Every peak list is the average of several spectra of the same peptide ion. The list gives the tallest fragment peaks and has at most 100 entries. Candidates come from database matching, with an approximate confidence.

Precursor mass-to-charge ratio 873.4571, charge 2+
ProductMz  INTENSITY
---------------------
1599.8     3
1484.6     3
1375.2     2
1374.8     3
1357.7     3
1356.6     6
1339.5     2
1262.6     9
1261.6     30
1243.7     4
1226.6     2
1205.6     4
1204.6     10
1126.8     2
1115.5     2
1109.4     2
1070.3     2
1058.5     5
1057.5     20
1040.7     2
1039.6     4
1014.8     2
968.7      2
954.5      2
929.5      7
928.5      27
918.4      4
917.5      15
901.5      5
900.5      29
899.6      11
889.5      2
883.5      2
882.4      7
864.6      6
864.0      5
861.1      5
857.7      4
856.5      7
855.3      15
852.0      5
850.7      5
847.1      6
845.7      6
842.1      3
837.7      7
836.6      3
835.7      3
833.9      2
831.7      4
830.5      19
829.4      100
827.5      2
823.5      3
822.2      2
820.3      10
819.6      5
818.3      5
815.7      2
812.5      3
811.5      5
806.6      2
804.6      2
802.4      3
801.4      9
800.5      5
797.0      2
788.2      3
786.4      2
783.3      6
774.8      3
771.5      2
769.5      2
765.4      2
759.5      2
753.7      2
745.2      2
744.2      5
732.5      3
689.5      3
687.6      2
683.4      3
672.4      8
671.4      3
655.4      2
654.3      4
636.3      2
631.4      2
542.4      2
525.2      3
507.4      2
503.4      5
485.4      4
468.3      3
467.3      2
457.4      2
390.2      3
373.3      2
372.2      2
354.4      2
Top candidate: GLSNLGFEVPTQIQDK
Confidence: 0.99
Modifications: none | Elemental formula: C77H124N20O26 | Intensity explained: 57% | Bond coverage: 10 of 15 | Protein match: ATP-dependent RNA helicase drs1 (drs1, Q09903) | Position in protein: 273-288 | Organism: Schizosaccharomyces pombe
Interpreted peaks:
| m/z | ion |
|---|---|
| 390.2 | y3 |
| 732.5 | y6 |
| 829.4 | y7 |
| 928.5 | y8 |
| 1057.5 | y9 |
| 1204.6 | y10 |
| 1261.6 | y11 |
| 1374.8 | y12 |
| 818.3 | b8 |
| 917.5 | b9 |
| 1115.5 | b11 |
| 1599.8 | b15 |
| 1039.6 | y9-18 |
| 468.3 | b5-17 |
| 525.2 | b6-17 |
| 671.4 | b7-18 |
| 672.4 | b7-17 |
| 801.4 | b8-17 |
| 900.5 | b9-17 |
| 802.4 | b8-17 M+1 |
| 830.5 | y7 M+1 |
| 901.5 | b9-17 M+1 |
| 918.4 | b9 M+1 |
| 929.5 | y8 M+1 |
| 1040.7 | y9-18 M+1 |
| 1058.5 | y9 M+1 |
| 1205.6 | y10 M+1 |
| 1262.6 | y11 M+1 |

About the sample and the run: The specimen is from Schizosaccharomyces pombe. MS2 fragmentation method: CID. Fragments were measured at unit resolution, so match them within 0.5 m/z.